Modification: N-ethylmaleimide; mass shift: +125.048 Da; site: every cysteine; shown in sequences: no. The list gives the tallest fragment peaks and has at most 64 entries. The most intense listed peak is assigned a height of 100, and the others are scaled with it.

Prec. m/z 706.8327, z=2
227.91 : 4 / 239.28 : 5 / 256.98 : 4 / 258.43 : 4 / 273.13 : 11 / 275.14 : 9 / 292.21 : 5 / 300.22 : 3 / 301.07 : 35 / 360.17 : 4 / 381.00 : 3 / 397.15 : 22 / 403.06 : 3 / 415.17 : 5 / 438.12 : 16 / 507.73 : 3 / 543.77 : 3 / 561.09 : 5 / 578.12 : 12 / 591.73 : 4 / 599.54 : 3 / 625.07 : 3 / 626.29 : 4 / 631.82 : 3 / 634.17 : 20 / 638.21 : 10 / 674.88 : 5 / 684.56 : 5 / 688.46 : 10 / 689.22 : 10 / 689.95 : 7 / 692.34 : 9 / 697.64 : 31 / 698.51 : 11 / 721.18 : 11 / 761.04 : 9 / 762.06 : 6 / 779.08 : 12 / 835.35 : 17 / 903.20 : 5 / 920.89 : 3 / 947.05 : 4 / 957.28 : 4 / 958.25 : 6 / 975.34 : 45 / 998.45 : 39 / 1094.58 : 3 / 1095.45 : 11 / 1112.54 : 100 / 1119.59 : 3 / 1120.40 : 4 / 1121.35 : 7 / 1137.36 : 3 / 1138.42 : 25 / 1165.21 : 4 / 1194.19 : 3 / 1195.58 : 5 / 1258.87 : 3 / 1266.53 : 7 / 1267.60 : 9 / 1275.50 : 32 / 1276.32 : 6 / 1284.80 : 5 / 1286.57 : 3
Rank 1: HYNYNSPVYQK 0.99
Modified residues: none
Theoretical neutral mass: 1411.6521 Da
Precursor error: -0.9 ppm
Share of listed intensity explained: 75%
Bond coverage: 9 of 10
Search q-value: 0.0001
Observed mass: 1411.651 Da
Ions assigned: [(275.14, "y2"), (438.12, "y3"), (721.18, "y6"), (835.35, "y7"), (998.45, "y8"), (1112.54, "y9"), (1275.50, "y10"), (638.21, "y10²⁺"), (301.07, "b2"), (415.17, "b3"), (578.12, "b4"), (692.34, "b5"), (779.08, "b6"), (975.34, "b8"), (1138.42, "b9"), (1266.53, "b10"), (1095.45, "y9-NH3"), (397.15, "b3-H2O"), (561.09, "b4-NH3"), (957.28, "b8-H2O"), (958.25, "b8-NH3"), (1120.40, "b9-H2O"), (1121.35, "b9-NH3"), (273.13, "a2"), (634.17, "y5 or b10²⁺"), (697.64, "p-H2O²⁺"), (1276.32, "y10+i")]

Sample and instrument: The peptides result from digestion with trypsin. Setup: Orbitrap Fusion Lumos, CID. Expect fragment mass errors of up to 0.5 m/z.